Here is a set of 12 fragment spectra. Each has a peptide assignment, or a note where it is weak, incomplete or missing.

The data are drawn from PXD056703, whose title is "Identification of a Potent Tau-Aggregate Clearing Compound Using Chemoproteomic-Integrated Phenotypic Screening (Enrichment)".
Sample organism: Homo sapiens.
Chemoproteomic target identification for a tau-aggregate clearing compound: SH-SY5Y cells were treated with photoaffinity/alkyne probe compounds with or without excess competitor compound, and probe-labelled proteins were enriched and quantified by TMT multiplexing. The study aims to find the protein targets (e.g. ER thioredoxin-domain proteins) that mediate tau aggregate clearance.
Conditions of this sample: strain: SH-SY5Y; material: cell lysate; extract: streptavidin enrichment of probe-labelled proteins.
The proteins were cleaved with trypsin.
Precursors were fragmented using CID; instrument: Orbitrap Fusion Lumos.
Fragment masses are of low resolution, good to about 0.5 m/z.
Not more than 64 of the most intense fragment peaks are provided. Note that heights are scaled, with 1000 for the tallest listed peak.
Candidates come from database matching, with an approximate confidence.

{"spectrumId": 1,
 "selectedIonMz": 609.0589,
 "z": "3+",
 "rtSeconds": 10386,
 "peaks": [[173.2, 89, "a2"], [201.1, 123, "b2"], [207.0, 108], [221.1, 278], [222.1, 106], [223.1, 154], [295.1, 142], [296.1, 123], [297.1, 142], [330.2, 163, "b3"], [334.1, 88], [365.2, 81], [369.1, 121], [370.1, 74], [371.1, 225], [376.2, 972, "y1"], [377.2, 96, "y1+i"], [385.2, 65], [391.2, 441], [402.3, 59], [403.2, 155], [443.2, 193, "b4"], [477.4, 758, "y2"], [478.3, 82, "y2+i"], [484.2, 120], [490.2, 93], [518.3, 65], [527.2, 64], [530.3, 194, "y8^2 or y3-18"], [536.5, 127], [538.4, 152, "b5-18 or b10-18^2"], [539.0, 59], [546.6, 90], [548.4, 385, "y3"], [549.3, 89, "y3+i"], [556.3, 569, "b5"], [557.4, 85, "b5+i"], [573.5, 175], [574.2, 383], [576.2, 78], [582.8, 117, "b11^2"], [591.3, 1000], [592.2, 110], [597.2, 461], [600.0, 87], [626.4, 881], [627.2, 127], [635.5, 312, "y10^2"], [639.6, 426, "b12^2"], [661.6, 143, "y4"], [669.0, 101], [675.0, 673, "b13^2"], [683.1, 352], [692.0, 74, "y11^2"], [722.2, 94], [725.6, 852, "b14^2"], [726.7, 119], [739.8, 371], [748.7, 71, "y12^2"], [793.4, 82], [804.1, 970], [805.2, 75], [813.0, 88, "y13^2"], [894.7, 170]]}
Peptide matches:
1. SLELLPIILTALATK(tmt) [0.99]

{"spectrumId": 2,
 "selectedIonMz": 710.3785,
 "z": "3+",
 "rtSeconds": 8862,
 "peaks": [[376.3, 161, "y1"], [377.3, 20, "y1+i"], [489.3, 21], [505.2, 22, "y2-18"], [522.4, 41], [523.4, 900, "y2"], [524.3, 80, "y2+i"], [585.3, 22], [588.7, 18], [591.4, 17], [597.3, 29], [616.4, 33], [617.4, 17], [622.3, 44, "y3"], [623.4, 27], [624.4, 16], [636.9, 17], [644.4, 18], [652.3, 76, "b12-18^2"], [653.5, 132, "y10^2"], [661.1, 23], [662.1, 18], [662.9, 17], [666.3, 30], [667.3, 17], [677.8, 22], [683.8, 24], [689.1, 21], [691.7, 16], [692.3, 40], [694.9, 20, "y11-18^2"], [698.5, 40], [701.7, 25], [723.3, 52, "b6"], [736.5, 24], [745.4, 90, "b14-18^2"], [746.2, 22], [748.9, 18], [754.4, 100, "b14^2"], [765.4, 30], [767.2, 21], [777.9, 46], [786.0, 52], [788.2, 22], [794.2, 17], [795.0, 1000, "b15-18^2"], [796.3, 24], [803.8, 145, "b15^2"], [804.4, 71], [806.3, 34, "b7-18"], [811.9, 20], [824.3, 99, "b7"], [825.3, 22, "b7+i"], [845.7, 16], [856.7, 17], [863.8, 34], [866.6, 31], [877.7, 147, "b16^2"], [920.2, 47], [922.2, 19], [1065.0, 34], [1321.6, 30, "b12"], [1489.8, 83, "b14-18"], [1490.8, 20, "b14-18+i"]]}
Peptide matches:
1. TYTDELTPIESAVSVFK(tmt) [0.90]

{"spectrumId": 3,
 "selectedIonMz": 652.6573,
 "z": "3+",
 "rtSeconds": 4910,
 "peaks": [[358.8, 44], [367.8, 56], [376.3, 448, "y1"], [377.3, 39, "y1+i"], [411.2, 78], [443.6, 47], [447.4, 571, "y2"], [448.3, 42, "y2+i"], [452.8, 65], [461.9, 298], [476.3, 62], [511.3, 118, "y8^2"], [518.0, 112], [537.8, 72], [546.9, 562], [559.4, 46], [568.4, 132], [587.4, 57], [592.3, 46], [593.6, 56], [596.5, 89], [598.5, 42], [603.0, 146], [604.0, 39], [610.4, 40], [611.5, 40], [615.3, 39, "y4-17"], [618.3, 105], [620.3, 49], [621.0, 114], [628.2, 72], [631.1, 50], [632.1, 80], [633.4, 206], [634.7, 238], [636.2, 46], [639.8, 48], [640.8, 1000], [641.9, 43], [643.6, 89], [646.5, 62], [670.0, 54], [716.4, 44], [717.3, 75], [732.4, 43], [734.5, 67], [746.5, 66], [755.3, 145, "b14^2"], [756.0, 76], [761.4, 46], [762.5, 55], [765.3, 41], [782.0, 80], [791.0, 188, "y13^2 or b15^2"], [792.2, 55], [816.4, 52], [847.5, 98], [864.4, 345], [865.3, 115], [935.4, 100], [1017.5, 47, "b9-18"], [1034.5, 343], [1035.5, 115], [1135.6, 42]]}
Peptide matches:
1. MDENEFVAVTSTNAAK(tmt) [0.99]

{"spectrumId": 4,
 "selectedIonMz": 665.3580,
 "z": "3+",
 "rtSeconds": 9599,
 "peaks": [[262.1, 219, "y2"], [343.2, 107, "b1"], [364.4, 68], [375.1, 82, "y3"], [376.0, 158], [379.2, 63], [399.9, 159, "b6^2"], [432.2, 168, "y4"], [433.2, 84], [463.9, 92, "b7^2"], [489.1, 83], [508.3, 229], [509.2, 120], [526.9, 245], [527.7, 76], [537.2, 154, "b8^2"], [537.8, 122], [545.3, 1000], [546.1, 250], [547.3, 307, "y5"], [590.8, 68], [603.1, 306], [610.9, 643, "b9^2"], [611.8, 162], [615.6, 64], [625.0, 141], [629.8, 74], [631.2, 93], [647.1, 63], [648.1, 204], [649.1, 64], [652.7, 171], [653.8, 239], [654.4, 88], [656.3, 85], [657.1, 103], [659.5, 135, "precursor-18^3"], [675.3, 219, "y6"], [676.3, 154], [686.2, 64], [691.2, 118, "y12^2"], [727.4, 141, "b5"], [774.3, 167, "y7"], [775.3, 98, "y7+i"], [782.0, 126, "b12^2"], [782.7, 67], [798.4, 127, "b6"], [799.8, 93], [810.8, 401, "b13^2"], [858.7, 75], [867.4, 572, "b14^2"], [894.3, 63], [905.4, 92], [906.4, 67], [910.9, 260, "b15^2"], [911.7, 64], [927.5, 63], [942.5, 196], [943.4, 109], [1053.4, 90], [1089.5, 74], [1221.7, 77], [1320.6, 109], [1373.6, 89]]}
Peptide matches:
1. (tmt)-IVGDLAQFM(ox)VQN(deam)GLSR [0.95]

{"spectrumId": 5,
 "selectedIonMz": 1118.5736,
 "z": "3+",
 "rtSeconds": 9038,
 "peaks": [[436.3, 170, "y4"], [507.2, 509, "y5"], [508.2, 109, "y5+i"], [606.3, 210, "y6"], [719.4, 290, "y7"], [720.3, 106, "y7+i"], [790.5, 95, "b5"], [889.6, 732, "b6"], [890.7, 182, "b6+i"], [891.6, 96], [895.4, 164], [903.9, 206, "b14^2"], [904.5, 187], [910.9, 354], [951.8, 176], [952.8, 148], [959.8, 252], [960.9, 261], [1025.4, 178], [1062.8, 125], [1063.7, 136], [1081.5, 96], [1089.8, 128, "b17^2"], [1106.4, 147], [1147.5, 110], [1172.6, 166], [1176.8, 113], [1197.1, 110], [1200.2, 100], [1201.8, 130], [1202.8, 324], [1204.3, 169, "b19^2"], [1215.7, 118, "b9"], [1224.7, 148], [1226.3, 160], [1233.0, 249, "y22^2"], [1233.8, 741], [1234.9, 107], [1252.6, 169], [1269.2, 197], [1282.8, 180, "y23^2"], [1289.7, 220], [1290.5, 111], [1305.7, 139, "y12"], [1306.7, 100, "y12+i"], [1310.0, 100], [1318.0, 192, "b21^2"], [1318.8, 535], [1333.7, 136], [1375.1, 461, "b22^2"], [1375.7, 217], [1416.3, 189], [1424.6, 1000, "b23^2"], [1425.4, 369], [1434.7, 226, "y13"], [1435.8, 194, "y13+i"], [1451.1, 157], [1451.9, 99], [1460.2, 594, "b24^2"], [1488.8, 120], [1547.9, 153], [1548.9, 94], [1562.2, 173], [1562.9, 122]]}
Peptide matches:
1. K(tmt)ITAFVPNDGC(cam)LNFIEENDEVLVAGFGR [0.98]

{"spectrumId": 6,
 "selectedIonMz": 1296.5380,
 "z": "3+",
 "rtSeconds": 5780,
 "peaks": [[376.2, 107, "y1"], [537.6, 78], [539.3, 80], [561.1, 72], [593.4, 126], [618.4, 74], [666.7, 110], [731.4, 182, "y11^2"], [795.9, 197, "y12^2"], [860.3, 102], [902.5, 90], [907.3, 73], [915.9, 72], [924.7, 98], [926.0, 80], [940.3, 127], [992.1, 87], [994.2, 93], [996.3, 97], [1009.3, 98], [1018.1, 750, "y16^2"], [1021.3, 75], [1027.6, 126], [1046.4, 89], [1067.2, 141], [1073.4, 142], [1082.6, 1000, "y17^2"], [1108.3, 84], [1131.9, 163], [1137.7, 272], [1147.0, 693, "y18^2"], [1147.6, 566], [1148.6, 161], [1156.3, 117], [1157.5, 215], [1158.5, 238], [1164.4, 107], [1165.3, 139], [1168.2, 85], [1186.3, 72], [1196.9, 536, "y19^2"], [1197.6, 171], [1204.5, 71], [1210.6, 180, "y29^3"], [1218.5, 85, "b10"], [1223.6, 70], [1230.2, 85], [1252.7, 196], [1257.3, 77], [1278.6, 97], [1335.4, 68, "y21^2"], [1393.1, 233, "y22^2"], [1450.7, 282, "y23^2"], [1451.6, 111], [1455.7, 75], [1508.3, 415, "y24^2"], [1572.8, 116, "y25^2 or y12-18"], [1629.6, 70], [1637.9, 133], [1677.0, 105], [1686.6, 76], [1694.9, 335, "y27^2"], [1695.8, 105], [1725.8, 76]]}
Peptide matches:
1. EEIQDEEDDDDYVEEGEEEEEEEEGGLRGEK(tmt) [0.99]

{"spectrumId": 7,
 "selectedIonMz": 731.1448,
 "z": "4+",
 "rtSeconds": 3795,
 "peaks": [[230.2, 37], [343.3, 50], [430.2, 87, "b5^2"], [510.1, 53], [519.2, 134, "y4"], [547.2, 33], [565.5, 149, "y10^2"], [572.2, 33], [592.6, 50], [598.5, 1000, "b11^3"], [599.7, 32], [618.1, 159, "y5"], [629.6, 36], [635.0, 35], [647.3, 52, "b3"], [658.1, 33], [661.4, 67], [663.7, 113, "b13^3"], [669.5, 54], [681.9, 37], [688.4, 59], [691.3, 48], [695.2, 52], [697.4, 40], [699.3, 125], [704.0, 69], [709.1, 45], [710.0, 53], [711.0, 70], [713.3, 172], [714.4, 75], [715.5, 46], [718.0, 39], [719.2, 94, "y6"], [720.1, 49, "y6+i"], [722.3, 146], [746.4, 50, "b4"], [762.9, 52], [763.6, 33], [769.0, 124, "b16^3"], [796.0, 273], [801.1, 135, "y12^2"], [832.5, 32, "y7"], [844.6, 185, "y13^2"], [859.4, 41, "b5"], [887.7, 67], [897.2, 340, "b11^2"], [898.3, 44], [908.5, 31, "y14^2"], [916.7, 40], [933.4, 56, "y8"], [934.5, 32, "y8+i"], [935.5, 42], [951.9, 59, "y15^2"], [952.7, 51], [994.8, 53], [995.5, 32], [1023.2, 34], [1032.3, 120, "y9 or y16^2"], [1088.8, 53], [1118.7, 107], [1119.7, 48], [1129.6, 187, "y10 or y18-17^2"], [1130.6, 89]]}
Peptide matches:
1. K(tmt)C(cam)EVLC(cam)SQSNK(tmt)PVTLTVEQSR [0.95]
2. (tmt)-KC(cam)EVLC(cam)SQSNK(tmt)PVTLTVEQSR [0.05]
Localization is not certain.

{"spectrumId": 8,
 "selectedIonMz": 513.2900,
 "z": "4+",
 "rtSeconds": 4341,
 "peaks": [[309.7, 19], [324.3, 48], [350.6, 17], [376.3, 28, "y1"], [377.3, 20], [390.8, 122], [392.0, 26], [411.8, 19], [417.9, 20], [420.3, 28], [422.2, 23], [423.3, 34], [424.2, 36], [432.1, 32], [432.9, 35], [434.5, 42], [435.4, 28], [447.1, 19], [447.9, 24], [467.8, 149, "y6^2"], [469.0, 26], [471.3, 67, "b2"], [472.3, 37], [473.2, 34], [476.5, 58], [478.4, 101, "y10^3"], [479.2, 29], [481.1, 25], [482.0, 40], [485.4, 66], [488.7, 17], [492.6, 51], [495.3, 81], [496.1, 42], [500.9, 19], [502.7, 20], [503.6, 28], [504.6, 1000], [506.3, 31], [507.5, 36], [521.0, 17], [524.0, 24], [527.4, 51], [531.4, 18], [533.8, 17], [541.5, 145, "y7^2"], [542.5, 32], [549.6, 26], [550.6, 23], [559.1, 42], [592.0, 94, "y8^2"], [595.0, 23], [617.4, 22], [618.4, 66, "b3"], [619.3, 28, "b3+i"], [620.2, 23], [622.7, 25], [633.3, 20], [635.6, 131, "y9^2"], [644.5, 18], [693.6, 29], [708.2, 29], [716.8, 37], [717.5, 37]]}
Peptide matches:
1. K(tmt)LFYSTFATDDRK(tmt) [0.90]

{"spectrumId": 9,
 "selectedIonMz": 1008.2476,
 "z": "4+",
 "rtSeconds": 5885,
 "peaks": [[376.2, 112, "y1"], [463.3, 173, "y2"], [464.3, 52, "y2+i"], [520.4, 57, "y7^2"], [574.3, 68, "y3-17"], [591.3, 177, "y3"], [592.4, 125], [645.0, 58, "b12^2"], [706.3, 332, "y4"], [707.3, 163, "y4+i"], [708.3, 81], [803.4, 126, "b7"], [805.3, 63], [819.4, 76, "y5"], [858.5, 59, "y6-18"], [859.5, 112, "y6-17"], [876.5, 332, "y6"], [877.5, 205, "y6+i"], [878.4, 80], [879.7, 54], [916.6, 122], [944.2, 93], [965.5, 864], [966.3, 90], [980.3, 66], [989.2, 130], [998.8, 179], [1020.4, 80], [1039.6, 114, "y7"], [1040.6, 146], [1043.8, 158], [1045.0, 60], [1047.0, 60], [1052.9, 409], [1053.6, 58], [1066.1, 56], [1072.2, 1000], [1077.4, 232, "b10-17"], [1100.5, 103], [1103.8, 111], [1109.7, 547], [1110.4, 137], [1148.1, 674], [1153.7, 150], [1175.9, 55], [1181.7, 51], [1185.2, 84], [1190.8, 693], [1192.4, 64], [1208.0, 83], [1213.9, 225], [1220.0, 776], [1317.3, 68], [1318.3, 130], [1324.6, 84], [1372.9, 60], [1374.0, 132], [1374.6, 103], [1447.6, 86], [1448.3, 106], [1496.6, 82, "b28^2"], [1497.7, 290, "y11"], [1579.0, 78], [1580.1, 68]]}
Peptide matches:
1. YGPQYGHPPPPPPPPEYGPHADSPVLM(ox)VYGLDQSK(tmt) [0.55]

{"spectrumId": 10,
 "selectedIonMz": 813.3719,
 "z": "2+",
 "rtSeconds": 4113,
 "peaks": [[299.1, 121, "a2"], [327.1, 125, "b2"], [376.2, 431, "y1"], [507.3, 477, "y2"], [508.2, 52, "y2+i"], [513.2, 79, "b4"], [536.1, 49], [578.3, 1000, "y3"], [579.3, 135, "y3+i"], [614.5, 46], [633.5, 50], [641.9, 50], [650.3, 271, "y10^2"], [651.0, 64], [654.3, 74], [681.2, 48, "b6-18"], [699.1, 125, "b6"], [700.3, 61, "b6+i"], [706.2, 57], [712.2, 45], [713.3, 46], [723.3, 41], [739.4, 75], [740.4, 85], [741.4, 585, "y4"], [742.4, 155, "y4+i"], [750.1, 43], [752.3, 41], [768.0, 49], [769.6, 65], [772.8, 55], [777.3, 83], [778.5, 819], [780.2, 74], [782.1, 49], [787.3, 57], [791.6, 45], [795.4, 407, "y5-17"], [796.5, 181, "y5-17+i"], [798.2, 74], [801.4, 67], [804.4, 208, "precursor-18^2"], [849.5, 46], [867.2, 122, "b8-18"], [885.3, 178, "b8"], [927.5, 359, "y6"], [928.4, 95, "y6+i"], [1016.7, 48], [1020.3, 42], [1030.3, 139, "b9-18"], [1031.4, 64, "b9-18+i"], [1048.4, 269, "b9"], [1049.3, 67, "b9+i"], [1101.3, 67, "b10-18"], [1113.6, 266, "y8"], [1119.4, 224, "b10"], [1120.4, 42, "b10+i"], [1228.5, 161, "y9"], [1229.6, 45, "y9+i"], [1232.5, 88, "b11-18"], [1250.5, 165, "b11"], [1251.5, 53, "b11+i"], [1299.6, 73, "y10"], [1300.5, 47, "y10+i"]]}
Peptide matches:
1. YYADGEDAYAMK(tmt) [0.99]

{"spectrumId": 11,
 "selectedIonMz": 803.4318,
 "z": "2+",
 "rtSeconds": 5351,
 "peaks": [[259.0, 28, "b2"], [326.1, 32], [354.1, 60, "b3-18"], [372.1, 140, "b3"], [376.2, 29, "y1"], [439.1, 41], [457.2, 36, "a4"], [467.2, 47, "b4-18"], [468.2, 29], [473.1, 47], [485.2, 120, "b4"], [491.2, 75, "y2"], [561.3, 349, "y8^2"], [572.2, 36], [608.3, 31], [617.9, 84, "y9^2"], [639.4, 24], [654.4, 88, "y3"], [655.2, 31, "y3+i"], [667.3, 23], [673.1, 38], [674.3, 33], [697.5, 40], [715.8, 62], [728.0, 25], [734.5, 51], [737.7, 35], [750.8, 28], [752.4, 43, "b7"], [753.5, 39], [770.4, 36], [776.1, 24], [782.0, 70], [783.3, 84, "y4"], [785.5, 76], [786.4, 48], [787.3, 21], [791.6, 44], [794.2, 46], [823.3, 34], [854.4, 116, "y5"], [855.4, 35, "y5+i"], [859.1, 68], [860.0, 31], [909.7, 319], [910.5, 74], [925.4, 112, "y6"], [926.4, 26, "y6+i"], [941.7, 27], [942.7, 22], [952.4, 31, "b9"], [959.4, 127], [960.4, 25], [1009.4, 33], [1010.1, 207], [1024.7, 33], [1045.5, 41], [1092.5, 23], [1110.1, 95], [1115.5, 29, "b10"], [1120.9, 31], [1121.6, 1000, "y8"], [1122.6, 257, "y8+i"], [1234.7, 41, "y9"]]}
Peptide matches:
1. EEIIPVAAEYDK(tmt) [0.99]

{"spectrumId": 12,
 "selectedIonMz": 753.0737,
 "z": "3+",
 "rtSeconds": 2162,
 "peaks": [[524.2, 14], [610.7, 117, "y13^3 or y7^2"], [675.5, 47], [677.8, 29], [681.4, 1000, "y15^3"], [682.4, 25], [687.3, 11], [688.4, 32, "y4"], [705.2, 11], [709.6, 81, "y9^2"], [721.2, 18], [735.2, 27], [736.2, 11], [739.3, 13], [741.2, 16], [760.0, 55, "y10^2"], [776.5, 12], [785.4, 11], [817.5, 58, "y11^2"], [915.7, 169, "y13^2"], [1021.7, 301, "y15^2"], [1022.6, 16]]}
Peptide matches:
1. SQPDPVDTPTSSK(tmt)PQSK(tmt) [0.90]